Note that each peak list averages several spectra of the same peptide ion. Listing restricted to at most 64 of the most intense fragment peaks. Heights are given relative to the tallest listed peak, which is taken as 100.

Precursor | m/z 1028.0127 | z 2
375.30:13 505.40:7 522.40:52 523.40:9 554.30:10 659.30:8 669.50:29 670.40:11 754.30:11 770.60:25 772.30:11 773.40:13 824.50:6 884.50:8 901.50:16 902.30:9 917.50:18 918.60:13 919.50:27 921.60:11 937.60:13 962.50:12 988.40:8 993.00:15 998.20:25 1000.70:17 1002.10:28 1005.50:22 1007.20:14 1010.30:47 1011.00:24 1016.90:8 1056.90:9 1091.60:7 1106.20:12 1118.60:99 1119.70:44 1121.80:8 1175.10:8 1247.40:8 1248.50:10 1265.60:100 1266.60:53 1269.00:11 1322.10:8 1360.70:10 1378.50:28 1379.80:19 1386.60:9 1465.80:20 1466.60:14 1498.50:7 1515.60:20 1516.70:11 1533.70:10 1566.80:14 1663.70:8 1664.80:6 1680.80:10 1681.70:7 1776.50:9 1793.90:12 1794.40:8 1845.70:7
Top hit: ISSSNTSLFSNFTFFLSR, 99%
Calculated monoisotopic mass: 2054.0109 Da
Matched intensity: 56%
Cleavages seen: 10 of 17
Source protein: Pescadillo homolog (ppp1, O60164)
Species: Schizosaccharomyces pombe
Order not shown by the fragments: I1-S3, S4-N5, S7-L8, S10-N11, F15-L16, S17-R18
Peak labels: 1265.60 (y10), 1118.60 (y9), 1266.60 (y10 isotope), 522.40 (y4), 1119.70 (y9 isotope), 669.50 (y5), 919.50 (b9-H2O), 770.60 (y6), 1465.80 (y12), 917.50 (y7), 1566.80 (y13), 937.60 (b9), 918.60 (y7 isotope), 375.30 (y3 or b4), 773.40 (b8-NH3), 1793.90 (b16), 670.40 (y5 isotope), 772.30 (b8-H2O), 1360.70 (y11-H2O), 1533.70 (b14), 1680.80 (y14 or b15), 523.40 (y4 isotope), 1386.60 (b13), 884.50 (y15++), 659.30 (b7-H2O), 505.40 (y4-NH3)

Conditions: The sample was prepared from Schizosaccharomyces pombe. The method of fragmentation was CID. Fragment tolerance: 0.5 m/z.